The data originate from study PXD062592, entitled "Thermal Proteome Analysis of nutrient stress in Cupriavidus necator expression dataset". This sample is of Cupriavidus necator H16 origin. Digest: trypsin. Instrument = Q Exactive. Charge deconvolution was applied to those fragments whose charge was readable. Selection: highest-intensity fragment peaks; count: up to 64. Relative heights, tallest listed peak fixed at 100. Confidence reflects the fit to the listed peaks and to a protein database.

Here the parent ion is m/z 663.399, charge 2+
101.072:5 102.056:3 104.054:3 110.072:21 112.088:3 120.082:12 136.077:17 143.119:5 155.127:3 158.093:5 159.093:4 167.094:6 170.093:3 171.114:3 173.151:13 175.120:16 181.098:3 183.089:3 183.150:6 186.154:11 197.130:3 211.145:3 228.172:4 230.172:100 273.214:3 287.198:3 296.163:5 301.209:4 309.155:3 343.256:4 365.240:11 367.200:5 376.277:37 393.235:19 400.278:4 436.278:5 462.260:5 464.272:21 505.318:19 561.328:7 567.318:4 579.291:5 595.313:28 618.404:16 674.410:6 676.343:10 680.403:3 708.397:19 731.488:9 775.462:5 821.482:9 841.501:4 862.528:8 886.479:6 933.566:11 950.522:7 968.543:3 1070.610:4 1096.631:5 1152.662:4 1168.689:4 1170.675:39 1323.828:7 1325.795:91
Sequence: [TMT6plex]-YAMIIEK[TMT6plex] [confident, 99%]
PTMs: a TMT 6/10/11-plex tag on the N-terminus and a TMT 6/10/11-plex tag on K7 | Molecular formula: C56[13C]8H106N10[15N]2O15S | Monoisotopic mass: 1324.7830 Da | Intensity explained: 62% | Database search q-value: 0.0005 | Source protein: Phosphoenolpyruvate synthase (ppsA, Q0KA33) | Observed mass: 1324.783 Da | Order taken from the database: none
Assignments:
101.072 5 n/a
102.056 3 imm E
104.054 3 imm M
110.072 21 n/a
112.088 3 n/a
120.082 12 n/a
136.077 17 imm Y
143.119 5 n/a
155.127 3 n/a
158.093 5 n/a
159.093 4 n/a
167.094 6 n/a
170.093 3 n/a
171.114 3 n/a
173.151 13 n/a
175.120 16 n/a
181.098 3 n/a
183.089 3 n/a
183.150 6 n/a
186.154 11 n/a
197.130 3 n/a
211.145 3 n/a
228.172 4 n/a
230.172 100 cleaved tag
273.214 3 n/a
287.198 3 n/a
296.163 5 n/a
301.209 4 n/a
309.155 3 n/a
343.256 4 n/a
365.240 11 a1
367.200 5 n/a
376.277 37 y1
393.235 19 b1
400.278 4 n/a
436.278 5 a2
462.260 5 n/a
464.272 21 b2
505.318 19 y2
561.328 7 n/a
567.318 4 a3
579.291 5 n/a
595.313 28 b3
618.404 16 y3
674.410 6 n/a
676.343 10 n/a
680.403 3 a4
708.397 19 b4
731.488 9 y4
775.462 5 n/a
821.482 9 b5
841.501 4 n/a
862.528 8 y5
886.479 6 n/a
933.566 11 y6
950.522 7 b6
968.543 3 n/a
1070.610 4 n/a
1096.631 5 n/a
1152.662 4 n/a
1168.689 4 n/a
1170.675 39 n/a
1323.828 7 n/a
1325.795 91 precursor